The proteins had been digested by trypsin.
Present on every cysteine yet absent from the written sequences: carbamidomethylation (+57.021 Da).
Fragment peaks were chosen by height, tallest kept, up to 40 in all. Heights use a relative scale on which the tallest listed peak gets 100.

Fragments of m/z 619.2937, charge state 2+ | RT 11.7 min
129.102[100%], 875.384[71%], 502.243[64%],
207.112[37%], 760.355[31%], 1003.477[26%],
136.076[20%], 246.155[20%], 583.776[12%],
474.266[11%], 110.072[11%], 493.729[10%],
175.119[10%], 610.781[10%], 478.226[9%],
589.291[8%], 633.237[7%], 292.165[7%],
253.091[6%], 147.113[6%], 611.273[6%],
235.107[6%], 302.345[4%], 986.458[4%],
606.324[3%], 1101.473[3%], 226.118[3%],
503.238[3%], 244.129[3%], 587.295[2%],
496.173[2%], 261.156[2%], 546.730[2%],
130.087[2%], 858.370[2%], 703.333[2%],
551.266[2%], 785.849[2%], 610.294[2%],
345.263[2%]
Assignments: 875.384 y8 | 502.243 y9^2 | 207.112 a2 | 760.355 y7 | 1003.477 y9 | 136.076 imm(Y) | 246.155 y2 | 583.776 y10^2 | 474.266 y4 | 493.729 y9-NH3^2 | 175.119 y1 | 610.781 prec-NH3^2 | 478.226 b4 | 589.291 y5 | 292.165 int(YK) | 235.107 b2 | 986.458 y9-NH3 | 244.129 int(KD) | 703.333 y6 | 610.294 prec-H2O^2
Leading candidate: AYKDGNDVEAR, confident
Precursor error: -0.5 ppm | Matched intensity: 68% | Bonds covered: 9 of 10 | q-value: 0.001